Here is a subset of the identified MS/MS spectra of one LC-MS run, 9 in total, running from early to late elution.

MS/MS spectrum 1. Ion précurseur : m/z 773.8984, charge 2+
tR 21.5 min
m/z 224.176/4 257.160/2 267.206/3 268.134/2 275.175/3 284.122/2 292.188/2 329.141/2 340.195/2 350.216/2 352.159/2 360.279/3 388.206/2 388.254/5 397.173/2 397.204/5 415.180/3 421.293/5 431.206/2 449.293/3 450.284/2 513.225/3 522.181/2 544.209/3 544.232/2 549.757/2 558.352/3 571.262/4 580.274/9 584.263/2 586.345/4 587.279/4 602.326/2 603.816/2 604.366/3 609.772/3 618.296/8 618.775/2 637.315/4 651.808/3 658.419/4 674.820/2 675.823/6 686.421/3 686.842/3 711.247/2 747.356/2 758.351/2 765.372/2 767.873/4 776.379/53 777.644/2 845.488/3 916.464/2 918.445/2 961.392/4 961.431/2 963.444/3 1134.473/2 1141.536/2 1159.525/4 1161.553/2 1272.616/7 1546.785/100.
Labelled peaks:
y2-H2O	257.160
y2	275.175
y3	388.254
a4	421.293
b4	449.293
y9 2+	549.757
a5	558.352
b10-H2O 2+	571.262
b10 2+	580.274
b5	586.345
y10-NH3 2+	609.772
y10 2+	618.296
y11 2+	674.820
y6	747.356
prec-NH3 2+	765.372
y8	961.431
b10-H2O	1141.536
b10	1159.525
b11	1272.616
prec	1546.785
Top candidate: VVLHHVDDEDLQK
Probability: 99%
Close rivals: -
Precursor mass error: +2.3 ppm

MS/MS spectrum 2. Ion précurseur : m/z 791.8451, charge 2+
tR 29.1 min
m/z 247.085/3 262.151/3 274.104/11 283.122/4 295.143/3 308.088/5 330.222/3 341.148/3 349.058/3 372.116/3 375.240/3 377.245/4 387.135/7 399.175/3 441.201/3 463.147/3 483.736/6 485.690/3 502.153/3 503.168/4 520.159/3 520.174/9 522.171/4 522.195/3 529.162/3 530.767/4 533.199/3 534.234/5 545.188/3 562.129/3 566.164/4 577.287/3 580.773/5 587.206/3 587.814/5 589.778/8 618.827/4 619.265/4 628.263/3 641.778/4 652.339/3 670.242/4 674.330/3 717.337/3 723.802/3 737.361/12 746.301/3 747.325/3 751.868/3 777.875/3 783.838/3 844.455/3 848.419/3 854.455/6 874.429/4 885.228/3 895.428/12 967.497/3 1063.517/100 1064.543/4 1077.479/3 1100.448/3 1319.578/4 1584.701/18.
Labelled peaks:
y2	262.151
b3	274.104
DPAG internal	341.148
y3	375.240
b4-H2O	387.135
y9 2+	483.736
b5-H2O	502.153
b5	520.174
y11-H2O 2+	580.773
y11 2+	589.778
b7-H2O	670.242
y6	737.361
y8	895.428
y10	1063.517
Top candidate: DGTMDPAGTC(cam)TTLSR
Probability: 99%
Close rivals: -
Precursor mass error: -0.4 ppm

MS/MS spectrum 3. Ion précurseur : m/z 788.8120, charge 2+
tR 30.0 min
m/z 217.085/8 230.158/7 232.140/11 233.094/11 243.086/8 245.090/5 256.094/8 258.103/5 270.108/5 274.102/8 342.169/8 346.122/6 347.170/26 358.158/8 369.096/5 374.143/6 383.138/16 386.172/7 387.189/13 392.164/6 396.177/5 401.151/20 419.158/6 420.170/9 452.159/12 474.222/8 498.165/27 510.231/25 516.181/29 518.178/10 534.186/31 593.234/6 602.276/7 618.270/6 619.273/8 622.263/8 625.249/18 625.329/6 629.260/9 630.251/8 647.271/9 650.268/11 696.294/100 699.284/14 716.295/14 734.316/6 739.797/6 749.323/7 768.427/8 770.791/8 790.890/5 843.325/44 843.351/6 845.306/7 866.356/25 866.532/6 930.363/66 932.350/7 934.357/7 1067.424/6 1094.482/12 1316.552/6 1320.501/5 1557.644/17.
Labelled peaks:
y2	232.140
a2	233.094
GTD-H2O internal	256.094
GTD internal	274.102
y3	347.170
GTDL internal	387.189
b4-H2O	401.151
b4	419.158
y4	510.231
b5-H2O	516.181
b5	534.186
a6	619.273
y5	625.249
b6-H2O	629.260
b6	647.271
y12-NH3 2+	650.268
y6	696.294
b7-H2O	716.295
y7	843.325
y8	930.363
b9-H2O	934.357
y10-CH4SO	1094.482
y12	1316.552
Top candidate: EMGTDLSM(ox)ADYDGR
Probability: 99%
Close rivals: -
Precursor mass error: -5.5 ppm

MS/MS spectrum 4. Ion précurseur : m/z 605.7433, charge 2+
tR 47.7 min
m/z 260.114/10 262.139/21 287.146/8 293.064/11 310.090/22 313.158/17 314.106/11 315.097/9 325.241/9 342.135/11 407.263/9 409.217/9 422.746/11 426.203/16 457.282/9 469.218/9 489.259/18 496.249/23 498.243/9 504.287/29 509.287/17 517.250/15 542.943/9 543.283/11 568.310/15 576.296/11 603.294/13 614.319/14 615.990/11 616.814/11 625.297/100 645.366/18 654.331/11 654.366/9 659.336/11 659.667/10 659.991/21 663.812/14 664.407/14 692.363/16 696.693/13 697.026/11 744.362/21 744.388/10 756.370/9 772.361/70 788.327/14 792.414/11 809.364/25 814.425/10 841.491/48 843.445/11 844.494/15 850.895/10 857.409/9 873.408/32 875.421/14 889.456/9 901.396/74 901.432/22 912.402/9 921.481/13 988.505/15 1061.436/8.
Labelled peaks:
y2	310.090
b4	496.249
b5	625.297
a6	744.362
b6	772.361
a7	873.408
b7	901.396
b8	1061.436
Top candidate: (pyro)-QRIDEFEC(cam)M
Probability: 99%
Close rivals: -
Precursor mass error: -6.1 ppm

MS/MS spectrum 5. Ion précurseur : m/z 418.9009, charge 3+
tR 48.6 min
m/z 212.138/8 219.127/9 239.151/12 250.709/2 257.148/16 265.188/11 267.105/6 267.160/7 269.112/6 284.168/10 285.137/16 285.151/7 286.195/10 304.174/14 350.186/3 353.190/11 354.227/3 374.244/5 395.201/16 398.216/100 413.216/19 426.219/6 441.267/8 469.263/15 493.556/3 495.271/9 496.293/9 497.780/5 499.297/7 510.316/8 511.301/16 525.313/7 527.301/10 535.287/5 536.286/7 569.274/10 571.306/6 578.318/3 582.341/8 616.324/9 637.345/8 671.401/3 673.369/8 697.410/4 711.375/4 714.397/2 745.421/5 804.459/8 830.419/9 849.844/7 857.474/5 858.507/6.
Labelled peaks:
y2	284.168
y3-H2O	395.201
b3	398.216
y3	413.216
y8 2+	497.780
b4	511.301
y9 2+	571.306
b5	582.341
y5	673.369
y7	857.474
Top candidate: LFHLAFIEHK
Probability: 99%
Close rivals: -
Precursor mass error: -8.9 ppm

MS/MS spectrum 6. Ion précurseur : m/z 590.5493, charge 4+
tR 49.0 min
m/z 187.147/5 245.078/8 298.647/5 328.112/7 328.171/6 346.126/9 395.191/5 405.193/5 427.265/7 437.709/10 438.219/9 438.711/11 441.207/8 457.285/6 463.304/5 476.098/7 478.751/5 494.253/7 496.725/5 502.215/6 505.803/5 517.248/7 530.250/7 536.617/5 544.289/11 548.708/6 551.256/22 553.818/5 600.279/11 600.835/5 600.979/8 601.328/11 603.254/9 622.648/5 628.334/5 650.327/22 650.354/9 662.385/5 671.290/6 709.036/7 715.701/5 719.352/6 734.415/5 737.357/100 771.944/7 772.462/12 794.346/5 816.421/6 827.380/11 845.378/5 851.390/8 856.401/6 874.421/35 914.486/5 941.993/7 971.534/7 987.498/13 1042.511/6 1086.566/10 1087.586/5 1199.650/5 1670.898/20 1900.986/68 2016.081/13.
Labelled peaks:
DE internal	245.078
b3-H2O	328.112
b3	346.126
y7 2+	437.709
b4-H2O	441.207
y8 2+	494.253
y4	551.256
y5	650.327
b6-H2O	671.290
y6-H2O	719.352
y6	737.357
y7-H2O	856.401
y7	874.421
y16-H2O 2+	941.993
y8	987.498
y14	1670.898
y16	1900.986
Top candidate: TDEITEDKDVLILHSVNFDR
Probability: 90%
Close rivals: -
Precursor mass error: -0.9 ppm

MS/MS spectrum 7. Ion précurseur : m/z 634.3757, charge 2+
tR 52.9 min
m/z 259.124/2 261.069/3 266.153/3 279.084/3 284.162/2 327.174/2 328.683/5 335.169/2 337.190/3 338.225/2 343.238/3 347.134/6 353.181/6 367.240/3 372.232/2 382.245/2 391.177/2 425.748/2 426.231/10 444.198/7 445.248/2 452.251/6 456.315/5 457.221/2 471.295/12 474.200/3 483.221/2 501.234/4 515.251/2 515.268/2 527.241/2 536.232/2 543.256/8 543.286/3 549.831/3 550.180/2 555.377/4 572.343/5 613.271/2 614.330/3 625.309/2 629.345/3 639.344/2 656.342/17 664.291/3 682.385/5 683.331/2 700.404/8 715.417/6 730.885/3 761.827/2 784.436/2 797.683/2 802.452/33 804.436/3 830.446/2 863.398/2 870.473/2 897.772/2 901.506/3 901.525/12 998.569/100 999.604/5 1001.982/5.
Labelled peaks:
PVS internal	284.162
y3	343.238
b4	367.240
y4	456.315
y5	555.377
PVSC(cam)VL internal	656.342
y6	715.417
y7-H2O	784.436
y7	802.452
y8	901.525
y9	998.569
Top candidate: LGVPVSC(cam)VLPVK
Probability: 99%
Close rivals: -
Precursor mass error: -0.1 ppm

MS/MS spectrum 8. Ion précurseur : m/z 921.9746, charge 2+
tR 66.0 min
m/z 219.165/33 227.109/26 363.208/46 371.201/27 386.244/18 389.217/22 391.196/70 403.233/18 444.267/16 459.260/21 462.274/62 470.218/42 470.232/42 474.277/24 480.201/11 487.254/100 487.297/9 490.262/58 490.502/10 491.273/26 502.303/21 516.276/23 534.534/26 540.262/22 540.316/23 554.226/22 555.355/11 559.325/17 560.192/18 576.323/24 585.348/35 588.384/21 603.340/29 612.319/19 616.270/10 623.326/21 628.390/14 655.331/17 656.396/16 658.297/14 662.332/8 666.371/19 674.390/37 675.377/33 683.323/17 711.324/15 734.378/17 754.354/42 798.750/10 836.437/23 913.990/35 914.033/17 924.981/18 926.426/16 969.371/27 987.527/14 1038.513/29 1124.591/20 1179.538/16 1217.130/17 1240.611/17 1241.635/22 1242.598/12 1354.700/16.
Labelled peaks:
AAFV internal	389.217
b4	391.196
y4-NH3	470.218
y4	487.254
b5	490.262
b6-H2O	585.348
b6	603.340
b7	674.390
y6-H2O	683.323
b10-H2O	987.527
y9	1038.513
b11-H2O	1124.591
y11	1240.611
Top candidate: TAAFVLAMLSHVDPENK
Probability: 90%
Close rivals: -
Precursor mass error: +0.0 ppm

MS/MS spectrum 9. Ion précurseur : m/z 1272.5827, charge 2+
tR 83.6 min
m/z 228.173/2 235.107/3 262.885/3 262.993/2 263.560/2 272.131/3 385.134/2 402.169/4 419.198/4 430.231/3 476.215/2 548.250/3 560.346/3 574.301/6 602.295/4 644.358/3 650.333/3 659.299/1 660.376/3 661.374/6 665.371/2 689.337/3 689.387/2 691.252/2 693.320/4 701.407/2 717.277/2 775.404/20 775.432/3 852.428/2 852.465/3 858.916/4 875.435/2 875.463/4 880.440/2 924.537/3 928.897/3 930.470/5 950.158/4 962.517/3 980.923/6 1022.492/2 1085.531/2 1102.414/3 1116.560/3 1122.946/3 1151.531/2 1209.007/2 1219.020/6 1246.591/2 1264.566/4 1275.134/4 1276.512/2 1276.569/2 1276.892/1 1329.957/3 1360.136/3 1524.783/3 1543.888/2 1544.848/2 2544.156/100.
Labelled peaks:
b2	228.173
b6	660.376
y6	689.337
b7	775.404
y7	875.435
y8	1022.492
y9	1151.531
b11	1246.591
Top candidate: VKDFGIDPENMFEFWDWVGGR
Probability: 90%
Close rivals: -
Precursor mass error: -2.8 ppm

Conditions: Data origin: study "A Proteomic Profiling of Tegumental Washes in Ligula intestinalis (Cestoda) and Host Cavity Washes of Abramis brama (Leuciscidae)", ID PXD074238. Conditions of this sample: extract: PBS wash with protease inhibitors. The protein sample was treated with trypsin for digestion. The measurements were made on timsTOF Pro.